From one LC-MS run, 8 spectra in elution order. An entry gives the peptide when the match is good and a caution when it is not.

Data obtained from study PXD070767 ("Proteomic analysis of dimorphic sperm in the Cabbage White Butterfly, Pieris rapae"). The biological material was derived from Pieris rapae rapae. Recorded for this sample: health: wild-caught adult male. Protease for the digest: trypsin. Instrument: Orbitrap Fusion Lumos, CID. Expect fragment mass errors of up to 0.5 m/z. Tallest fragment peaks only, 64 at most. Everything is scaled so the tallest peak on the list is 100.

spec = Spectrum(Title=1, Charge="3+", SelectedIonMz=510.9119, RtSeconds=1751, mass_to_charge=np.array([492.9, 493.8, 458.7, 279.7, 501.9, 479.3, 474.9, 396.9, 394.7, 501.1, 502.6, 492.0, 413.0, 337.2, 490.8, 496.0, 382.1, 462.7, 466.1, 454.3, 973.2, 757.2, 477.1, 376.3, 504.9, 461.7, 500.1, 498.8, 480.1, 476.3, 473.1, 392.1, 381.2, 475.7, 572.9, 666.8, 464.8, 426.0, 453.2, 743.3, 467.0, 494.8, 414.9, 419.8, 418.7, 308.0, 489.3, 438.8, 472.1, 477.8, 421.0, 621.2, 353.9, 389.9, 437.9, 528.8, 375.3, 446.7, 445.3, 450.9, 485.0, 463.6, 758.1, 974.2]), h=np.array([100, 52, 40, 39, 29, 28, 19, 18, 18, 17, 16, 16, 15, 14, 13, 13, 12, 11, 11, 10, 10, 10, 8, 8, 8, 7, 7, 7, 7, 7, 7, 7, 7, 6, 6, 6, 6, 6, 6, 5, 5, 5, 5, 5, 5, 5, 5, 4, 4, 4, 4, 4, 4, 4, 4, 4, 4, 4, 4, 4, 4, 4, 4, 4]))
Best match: (cam)-LADDRDDDNRLR
Confidence in the match: 0.35
Fragment annotation:
ion	m/z
y4^2	279.7
y5^2	337.2
y6^2	394.7
b4	472.1
b6	743.3
b8	973.2
b4-18 or y11^3	454.3
b8 iso1	974.2

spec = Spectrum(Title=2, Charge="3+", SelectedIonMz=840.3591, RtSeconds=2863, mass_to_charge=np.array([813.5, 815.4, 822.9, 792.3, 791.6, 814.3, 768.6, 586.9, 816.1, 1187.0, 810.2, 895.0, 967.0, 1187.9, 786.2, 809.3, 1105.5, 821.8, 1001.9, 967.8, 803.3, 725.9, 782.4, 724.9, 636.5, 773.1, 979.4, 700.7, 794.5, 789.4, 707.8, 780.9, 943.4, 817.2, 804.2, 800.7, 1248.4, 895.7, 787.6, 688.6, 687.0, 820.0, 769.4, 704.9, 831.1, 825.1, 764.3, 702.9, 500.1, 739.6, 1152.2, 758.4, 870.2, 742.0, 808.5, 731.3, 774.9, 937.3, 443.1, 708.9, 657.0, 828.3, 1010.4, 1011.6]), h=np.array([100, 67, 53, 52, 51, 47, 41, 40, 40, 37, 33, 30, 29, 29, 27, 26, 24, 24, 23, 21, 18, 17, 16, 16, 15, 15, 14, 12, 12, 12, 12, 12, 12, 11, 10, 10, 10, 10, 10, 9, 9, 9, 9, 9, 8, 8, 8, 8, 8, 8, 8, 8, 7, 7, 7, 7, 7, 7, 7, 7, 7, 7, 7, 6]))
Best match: NGEDAEEKEAVVEDDSAGSSPNAAAG
Confidence in the match: 0.90
Fragment annotation:
ion	m/z
y6	500.1
y9	731.3
y14	1248.4
b11^2	586.9
b12^2	636.5
b13^2	700.7
b14^2	758.4
b15^2	816.1
b17^2	895.0
b19^2	967.0
b20^2	1010.4
b24^2	1187.0

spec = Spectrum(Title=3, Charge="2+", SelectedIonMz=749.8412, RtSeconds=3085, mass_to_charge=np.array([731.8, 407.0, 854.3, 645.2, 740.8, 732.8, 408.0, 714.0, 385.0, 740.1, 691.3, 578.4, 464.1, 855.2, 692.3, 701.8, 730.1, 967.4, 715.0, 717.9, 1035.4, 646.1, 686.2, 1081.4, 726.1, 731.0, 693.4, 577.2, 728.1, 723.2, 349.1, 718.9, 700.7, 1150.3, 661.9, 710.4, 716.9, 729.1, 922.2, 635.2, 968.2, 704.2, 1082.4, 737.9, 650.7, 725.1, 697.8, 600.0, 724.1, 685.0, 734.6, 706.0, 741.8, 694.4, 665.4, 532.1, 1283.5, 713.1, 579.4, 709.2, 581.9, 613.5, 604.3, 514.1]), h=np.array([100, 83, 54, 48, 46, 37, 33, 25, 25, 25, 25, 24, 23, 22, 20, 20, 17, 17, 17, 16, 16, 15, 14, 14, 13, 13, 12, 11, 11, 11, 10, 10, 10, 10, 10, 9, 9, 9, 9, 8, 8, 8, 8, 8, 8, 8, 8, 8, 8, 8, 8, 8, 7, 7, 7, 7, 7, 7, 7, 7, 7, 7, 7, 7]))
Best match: (cam)-ASDSNIYNLDSSR
Confidence in the match: 0.70
Fragment annotation:
ion	m/z
y3	349.1
y4	464.1
y5	577.2
y6	691.3
y7	854.3
y8	967.4
y9	1081.4
y11	1283.5
b5	532.1
b6	645.2
b8	922.2
b9	1035.4
b10	1150.3
b5-18	514.1
p-18^2	740.8
b6 iso1	646.1
y7 iso1	855.2
y8 iso1	968.2
y9 iso1	1082.4

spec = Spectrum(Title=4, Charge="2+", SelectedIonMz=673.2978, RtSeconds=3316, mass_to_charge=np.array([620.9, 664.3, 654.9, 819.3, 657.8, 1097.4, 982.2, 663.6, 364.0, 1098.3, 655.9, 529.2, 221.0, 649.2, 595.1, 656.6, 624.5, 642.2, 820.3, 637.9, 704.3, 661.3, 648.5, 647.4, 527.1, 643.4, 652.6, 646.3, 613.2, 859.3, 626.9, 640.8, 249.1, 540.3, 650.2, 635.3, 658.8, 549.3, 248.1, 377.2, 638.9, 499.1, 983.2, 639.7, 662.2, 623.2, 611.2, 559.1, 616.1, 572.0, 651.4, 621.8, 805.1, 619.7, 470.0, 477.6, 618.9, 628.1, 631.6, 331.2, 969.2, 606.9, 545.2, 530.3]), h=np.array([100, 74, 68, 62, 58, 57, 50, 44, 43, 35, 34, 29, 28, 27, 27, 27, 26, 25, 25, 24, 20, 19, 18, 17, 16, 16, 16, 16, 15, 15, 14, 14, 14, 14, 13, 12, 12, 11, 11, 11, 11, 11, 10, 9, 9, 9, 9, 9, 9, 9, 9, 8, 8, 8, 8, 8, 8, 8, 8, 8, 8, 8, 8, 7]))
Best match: TFDYN(deam)GGNVETK
Confidence in the match: 0.99
Fragment annotation:
ion	m/z
y2	248.1
y3	377.2
y6	647.4
y7	704.3
y8	819.3
y9	982.2
y10	1097.4
y10^2	549.3
b2	249.1
b3	364.0
b4	527.1
b5	642.2
b9	969.2
a2	221.0
a4	499.1
p-18^2	664.3
y8 iso1	820.3
y9 iso1	983.2

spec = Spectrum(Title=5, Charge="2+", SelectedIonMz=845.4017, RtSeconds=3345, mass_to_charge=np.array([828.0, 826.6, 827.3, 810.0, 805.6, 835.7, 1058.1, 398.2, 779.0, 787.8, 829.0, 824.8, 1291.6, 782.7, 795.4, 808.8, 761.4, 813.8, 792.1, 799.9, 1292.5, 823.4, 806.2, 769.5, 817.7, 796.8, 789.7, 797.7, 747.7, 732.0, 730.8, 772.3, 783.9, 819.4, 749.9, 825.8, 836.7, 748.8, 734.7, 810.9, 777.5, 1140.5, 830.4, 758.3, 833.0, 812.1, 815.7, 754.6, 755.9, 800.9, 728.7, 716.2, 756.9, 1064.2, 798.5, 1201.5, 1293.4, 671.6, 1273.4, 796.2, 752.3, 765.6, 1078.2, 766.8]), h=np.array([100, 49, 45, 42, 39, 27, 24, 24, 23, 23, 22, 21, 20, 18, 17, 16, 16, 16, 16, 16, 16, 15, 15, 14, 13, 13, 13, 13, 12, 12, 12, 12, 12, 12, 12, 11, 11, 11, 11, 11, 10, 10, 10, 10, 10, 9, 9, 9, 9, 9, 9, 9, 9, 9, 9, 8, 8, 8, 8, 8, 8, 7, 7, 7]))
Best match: unidentified

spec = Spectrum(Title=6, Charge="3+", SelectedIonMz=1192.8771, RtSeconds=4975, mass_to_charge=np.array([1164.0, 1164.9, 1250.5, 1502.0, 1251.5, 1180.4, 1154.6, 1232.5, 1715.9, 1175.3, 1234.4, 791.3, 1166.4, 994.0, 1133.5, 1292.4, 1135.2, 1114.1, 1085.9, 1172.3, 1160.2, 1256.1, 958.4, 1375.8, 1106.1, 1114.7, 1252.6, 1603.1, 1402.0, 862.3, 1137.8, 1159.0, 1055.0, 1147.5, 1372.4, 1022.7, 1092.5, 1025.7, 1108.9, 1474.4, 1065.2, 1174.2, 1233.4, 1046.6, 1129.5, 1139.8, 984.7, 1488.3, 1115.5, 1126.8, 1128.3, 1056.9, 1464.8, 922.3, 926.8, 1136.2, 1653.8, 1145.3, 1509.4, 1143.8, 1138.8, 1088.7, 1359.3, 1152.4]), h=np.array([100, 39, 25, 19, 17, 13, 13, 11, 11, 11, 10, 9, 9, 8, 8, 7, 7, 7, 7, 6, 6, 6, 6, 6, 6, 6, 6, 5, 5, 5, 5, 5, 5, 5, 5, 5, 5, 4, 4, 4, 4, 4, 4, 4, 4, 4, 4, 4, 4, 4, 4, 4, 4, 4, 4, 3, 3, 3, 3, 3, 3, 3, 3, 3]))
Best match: ILSC(cam)TPYSADAAPGWAFDGSSTGQ(deam)ATTANSDTNLK
Confidence in the match: 0.50
Also possible: ILSC(cam)TPYSADAAPGWAFDGSSTGQATTAN(deam)SDTNLK 0.10; ILSC(cam)TPYSADAAPGWAFDGSSTGQATTANSDTNLK isolated at M+1 0.10; ILSC(cam)TPYSADAAPGWAFDGSSTGQATTANSDTN(deam)LK 0.10
Fragment annotation (first sequence):
ion	m/z
y7	791.3
y8	862.3
y17	1653.8
y19^2	958.4
y20^2	994.0
y23^2	1164.0
y30^2	1502.0
b8	922.3
b12	1250.5
b34^2	1715.9
b12-18	1232.5
b12-18 iso1	1233.4
b12 iso1	1251.5

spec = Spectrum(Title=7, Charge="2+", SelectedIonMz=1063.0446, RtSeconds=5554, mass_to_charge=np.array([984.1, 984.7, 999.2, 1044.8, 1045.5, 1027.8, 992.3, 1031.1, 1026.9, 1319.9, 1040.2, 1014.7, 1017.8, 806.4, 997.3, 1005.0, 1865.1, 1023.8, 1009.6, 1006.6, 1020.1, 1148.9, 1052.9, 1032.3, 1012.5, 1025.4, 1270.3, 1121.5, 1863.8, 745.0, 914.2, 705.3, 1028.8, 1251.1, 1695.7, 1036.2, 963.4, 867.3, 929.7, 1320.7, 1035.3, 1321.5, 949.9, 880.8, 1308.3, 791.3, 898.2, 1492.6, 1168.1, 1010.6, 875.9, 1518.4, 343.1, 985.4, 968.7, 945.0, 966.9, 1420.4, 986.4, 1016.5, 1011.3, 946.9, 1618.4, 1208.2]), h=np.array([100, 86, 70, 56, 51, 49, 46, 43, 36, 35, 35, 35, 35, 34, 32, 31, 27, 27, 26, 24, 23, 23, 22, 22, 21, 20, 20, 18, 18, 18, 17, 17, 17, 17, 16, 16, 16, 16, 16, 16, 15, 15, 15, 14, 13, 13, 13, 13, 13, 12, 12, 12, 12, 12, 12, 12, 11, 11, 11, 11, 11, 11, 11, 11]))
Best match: (cam)-GIEYAVNSITDVTFQSVPK
Confidence in the match: 0.30
Fragment annotation:
ion	m/z
y3	343.1
y6	705.3
y7	806.4
y10	1121.5
y17^2	949.9
b12	1319.9
b15	1695.7
y18-18^2	997.3
b17-17	1865.1

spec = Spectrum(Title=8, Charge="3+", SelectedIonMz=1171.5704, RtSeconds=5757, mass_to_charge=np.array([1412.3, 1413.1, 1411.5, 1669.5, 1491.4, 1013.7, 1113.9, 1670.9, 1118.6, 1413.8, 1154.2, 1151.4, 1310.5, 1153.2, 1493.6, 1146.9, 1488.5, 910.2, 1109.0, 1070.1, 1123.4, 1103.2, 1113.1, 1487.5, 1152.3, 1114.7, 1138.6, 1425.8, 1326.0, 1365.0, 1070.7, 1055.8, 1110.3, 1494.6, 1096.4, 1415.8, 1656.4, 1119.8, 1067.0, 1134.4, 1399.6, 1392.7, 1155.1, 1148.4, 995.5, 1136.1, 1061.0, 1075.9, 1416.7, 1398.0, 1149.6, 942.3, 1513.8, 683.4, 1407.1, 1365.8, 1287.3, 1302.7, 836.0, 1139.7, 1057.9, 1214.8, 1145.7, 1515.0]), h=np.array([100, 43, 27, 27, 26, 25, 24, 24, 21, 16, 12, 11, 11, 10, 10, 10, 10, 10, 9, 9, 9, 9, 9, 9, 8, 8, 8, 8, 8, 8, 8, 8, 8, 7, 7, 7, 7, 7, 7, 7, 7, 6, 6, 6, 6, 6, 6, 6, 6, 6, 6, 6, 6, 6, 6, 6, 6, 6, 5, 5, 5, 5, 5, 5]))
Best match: C(cam)C(cam)LYAGIHLNGINPGTTPSQWNFQVGPSPGIR isolated at M+1
Confidence in the match: 0.45
Also possible: C(cam)C(cam)LYAGIHLNGINPGTTPSQWN(deam)FQVGPSPGIR 0.05
Fragment annotation (first sequence):
ion	m/z
y7	683.4
y19^2	1013.7
y20^2	1070.7
b31^2	1669.5
y27-18^2	1413.8